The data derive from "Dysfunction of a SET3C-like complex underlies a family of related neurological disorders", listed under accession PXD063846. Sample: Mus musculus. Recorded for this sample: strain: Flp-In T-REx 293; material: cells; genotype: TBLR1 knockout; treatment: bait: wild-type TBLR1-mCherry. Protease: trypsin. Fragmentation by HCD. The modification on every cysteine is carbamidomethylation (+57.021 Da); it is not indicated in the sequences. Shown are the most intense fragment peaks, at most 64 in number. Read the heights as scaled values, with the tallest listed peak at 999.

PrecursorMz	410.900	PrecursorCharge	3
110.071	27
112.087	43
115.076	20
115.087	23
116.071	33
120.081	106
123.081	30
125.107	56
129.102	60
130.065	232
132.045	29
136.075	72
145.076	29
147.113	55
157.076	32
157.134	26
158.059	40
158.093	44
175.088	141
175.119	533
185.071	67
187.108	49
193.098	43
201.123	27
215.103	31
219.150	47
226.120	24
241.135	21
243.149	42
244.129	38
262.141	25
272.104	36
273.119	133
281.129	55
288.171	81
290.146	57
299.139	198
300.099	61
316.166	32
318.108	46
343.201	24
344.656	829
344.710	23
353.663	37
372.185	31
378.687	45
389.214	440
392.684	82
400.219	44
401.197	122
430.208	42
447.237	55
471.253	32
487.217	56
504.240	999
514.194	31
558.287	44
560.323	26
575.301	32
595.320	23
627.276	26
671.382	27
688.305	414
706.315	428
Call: KGNFILSAGVD(-18.01)K, probability 0.35
Neutral mass: 1229.678 Da
Fragment annotation:
ion	m/z
y1	147.113
y2	244.129
y3	343.201
y4	400.219
y5	471.253
y6	558.287
y7	671.382
b4	447.237
b5	560.323
y1-18	129.102
y2-18	226.120
b4-17	430.208
imm(F)	120.081